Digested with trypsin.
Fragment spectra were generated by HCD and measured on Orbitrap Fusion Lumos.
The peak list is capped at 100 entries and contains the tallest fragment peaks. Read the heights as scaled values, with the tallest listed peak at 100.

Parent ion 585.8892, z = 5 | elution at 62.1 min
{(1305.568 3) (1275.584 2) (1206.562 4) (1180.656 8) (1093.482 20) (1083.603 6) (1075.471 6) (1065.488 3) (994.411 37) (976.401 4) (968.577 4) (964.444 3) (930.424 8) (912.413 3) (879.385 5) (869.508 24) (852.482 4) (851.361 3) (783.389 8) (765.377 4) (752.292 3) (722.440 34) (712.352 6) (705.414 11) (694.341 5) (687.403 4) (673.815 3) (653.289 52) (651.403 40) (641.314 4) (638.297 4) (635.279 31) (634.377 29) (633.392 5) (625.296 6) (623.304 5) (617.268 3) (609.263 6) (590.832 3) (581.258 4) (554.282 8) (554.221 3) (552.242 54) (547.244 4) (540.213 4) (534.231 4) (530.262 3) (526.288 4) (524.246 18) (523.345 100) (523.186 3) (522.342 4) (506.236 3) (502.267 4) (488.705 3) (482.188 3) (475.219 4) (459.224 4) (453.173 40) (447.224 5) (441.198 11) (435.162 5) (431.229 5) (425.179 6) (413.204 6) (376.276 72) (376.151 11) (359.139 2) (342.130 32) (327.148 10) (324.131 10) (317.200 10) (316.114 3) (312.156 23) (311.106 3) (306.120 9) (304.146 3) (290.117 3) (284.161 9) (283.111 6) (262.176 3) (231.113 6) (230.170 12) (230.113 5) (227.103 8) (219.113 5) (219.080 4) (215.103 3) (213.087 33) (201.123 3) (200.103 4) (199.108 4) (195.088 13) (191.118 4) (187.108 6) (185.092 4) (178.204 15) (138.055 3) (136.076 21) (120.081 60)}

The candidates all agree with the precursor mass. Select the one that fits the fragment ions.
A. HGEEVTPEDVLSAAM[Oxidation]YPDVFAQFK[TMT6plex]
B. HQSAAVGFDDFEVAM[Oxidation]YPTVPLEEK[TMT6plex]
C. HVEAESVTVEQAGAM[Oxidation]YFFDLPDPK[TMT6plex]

HGEEVTPEDVLSAAM[Oxidation]YPDVFAQFK[TMT6plex], option A.

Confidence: confident, 99%
Annotated peaks:
| m/z | ion |
|---|---|
| 376.276 | y1 |
| 523.345 | y2 |
| 262.176 | y2^2 |
| 651.403 | y3 |
| 722.440 | y4 |
| 869.508 | y5 |
| 968.577 | y6 |
| 1083.603 | y7 |
| 1180.656 | y8 |
| 590.832 | y8^2 |
| 195.088 | b2 |
| 324.131 | b3 |
| 453.173 | b4 |
| 552.242 | b5 |
| 653.289 | b6 |
| 327.148 | b6^2 |
| 879.385 | b8 |
| 994.411 | b9 |
| 1093.482 | b10 |
| 547.244 | b10^2 |
| 1206.562 | b11 |
| 1275.584 | b23^2 |
| 633.392 | y3-H2O |
| 634.377 | y3-NH3 |
| 705.414 | y4-NH3 |
| 852.482 | y5-NH3 |
| 306.120 | b3-H2O |
| 435.162 | b4-H2O |
| 534.231 | b5-H2O |
| 635.279 | b6-H2O |
| 976.401 | b9-H2O |
| 488.705 | b9-H2O^2 |
| 1075.471 | b10-H2O |
| 638.297 | b12-H2O^2 |
| 673.815 | b13-H2O^2 |
| 425.179 | a4 |
| 524.246 | a5 |
| 625.296 | a6 |
| 1065.488 | a10 |
| 185.092 | internal PD-CO |
| 187.108 | internal DV-CO |
| 191.118 | internal FA-CO |
| 199.108 | internal TP |
| 200.103 | internal AQ |
| 201.123 | internal VT |
| 213.087 | internal PD |
| 215.103 | internal DV |
| 219.080 | internal AM[Oxidation] |
| 219.113 | internal FA |
| 227.103 | internal PE |
| 230.113 | internal SAA |
| 283.111 | internal M[Oxidation]Y-CO |
| 290.117 | internal AAM[Oxidation] |
| 311.106 | internal M[Oxidation]Y |
| 312.156 | internal PDV |
| 316.114 | internal GEE |
| 342.130 | internal PED |
| 376.151 | internal YPD |
| 441.198 | internal PEDV |
| 459.224 | internal PDVF |
| 475.219 | internal YPDV |
| 523.186 | internal M[Oxidation]YPD |
| 530.262 | internal PDVFA |
| 554.282 | internal PEDVL |
| 641.314 | internal PEDVLS |
| 120.081 | immonium F |
| 136.076 | immonium Y |
| 230.170 | intact tag |